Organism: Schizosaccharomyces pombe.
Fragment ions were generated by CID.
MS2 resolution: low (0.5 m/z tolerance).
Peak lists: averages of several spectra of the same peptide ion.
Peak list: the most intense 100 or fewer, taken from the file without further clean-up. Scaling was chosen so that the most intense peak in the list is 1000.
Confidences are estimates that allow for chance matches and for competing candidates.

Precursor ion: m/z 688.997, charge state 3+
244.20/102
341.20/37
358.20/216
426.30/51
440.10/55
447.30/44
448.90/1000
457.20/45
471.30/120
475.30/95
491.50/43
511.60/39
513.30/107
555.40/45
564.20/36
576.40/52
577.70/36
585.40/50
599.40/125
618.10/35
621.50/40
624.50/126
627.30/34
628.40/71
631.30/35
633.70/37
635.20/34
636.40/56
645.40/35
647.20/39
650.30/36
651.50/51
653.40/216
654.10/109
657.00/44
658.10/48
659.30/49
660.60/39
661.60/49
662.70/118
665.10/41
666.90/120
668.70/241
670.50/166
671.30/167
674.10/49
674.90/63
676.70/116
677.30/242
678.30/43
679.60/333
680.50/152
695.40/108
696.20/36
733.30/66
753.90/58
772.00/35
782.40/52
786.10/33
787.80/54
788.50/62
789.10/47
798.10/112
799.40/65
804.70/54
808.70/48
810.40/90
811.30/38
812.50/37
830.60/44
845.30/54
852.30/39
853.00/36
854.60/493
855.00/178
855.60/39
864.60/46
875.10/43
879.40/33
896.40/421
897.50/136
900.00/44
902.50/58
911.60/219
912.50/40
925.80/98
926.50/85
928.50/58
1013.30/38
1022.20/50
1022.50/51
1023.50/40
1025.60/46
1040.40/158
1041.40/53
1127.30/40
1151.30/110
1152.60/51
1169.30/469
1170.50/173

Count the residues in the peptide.
A total of 18 residues.

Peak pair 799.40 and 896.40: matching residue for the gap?
Gap: 97.00 | Match: proline (P) | Residue mass: 97.05

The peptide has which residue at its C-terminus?
Lysine (K).

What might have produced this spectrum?
1. LTFEGFDTEEPEAQLNPK (confidence 0.99)

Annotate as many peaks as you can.
y(2): 244.20
y(3): 358.20
y(8) 2+: 448.90
y(4): 471.30
y(9) 2+: 513.30
y(5): 599.40
y(11) 2+: 628.40
y(6)-NH3: 653.40
y(6): 670.50
b(6): 695.40
b(14) 2+: 798.10
y(7): 799.40
b(7): 810.40
b(7) isotope: 811.30
b(15) 2+: 854.60
y(8): 896.40
y(8) isotope: 897.50
b(16) 2+ or b(8): 911.60
y(16) 2+: 925.80
y(9): 1025.60
b(9): 1040.40
b(9) isotope: 1041.40
b(10): 1169.30
b(10) isotope: 1170.50